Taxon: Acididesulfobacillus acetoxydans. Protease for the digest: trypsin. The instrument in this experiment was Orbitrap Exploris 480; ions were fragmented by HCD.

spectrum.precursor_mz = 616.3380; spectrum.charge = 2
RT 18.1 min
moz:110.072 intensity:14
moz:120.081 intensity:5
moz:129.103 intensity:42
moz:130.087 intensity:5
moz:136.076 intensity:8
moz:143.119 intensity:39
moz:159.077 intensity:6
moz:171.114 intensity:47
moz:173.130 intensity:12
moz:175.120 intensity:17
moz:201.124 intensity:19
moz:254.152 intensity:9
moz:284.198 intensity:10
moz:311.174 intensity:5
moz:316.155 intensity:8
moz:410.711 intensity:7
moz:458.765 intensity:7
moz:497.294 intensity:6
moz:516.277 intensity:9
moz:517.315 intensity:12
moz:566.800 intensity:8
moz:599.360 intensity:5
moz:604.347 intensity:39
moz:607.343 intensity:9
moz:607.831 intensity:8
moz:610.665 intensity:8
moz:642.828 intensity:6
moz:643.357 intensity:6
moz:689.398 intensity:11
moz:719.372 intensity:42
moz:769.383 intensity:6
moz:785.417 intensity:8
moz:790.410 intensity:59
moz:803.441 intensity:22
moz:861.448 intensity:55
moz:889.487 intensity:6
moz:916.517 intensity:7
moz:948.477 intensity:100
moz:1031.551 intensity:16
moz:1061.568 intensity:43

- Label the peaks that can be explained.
  175.12 -> y1 | 517.32 -> y5 | 604.35 -> y6 | 719.37 -> y7 | 790.41 -> y8 | 861.45 -> y9 | 948.48 -> y10 | 1061.57 -> y11 | 171.11 -> b2 | 284.20 -> b3 | 143.12 -> a2 | 607.83 -> precursor-NH3^2+ | 159.08 -> int. SA | 173.13 -> int. LS-CO | 201.12 -> int. LS

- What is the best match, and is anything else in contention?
  AVLSAADSGLTAR (confidence 0.99)

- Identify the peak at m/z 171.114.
  The signal at m/z 171.114 corresponds to b2, namely the first 2 residues (AV), charge 1+.

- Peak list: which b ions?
  b2 and b3.

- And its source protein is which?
  GTP cyclohydrolase 1 type 2 homolog (DEACI_4038, A0A8S0Y4T4), residues 271 to 283.